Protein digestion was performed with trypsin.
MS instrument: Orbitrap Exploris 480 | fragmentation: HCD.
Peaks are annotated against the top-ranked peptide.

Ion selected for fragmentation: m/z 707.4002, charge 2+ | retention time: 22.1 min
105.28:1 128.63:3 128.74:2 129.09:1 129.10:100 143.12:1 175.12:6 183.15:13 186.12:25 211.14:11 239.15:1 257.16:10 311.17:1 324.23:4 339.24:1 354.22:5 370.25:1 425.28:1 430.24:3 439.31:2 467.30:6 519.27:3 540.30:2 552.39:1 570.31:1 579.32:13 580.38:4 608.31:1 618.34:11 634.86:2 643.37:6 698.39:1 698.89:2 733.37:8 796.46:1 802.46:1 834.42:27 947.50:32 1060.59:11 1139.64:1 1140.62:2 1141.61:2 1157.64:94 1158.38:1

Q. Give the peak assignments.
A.
m/z 175.12: y1 +R
m/z 519.27: y4 +NMV
m/z 618.34: y5 +V
m/z 733.37: y6 +D
m/z 834.42: y7 +T
m/z 947.50: y8 +L
m/z 1060.59: y9 +I
m/z 1157.64: y10 +P
m/z 579.32: y10++
m/z 643.37: y11++ +K
m/z 257.16: b3 +AGK
m/z 354.22: b4 +P
m/z 467.30: b5 +I
m/z 580.38: b6 +L
m/z 796.46: b8 +TD
m/z 1140.62: b11 +VNM
m/z 1139.64: y10-H2O
m/z 570.31: y10-H2O++
m/z 634.86: y11-NH3++
m/z 239.15: b3-H2O
m/z 439.31: a5
m/z 552.39: a6
m/z 698.89: precursor-NH3++
m/z 183.15: int(PI-CO)
m/z 186.12: int(GK)
m/z 211.14: int(PI)
m/z 324.23: int(PIL)
m/z 339.24: int(KPI)
m/z 425.28: int(PILT)
m/z 540.30: int(PILTD)

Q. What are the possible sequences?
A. {"AGKPILTDVNMVR": "very strong"}

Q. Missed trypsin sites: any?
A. Missed sites: 0.